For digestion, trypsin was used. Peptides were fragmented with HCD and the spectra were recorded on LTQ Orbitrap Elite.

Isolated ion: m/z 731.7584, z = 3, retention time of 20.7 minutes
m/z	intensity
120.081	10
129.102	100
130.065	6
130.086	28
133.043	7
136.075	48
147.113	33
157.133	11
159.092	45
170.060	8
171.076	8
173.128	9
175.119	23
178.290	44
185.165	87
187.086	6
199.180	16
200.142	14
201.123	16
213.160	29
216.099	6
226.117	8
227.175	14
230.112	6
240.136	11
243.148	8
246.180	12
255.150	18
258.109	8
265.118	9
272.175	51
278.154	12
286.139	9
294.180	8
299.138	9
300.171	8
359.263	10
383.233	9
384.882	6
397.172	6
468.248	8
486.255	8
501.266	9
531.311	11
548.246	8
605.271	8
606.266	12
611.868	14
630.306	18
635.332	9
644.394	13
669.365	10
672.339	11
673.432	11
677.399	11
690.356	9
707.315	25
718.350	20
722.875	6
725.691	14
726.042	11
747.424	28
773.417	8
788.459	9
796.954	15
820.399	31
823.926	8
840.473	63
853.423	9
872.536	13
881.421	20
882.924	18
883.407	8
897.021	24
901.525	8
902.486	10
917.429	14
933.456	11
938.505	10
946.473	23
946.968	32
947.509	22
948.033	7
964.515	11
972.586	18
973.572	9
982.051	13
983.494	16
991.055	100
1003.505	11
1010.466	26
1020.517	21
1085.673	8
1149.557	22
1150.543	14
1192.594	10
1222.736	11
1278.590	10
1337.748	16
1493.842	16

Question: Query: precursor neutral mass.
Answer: 2192.253 Da [(m/z − 1.00728) × 3].

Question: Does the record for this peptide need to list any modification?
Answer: No, nothing to report.

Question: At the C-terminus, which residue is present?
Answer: Arginine (R)

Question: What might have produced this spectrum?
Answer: VISTLSVGVDHLALDEIKKR
Confidence in the match: 99%

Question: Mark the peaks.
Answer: y1 175.119, a2 185.165, b2 213.160, b4-H2O 383.233, internal DEIK 486.255, y10++ 611.868, y5 673.432, y13++ 747.424, y6 788.459, y14++ 796.954, y15++ 840.473, y16++ 897.021, y8 972.586, y18-H2O++ 982.051, y18++ 991.055, y9 1085.673, y10 1222.736, y11 1337.748, y13 1493.842

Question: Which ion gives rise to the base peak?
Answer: It is y18++ at m/z 991.055: the last 18 residues (STLSVGVDHLALDEIKKR), charge 2+.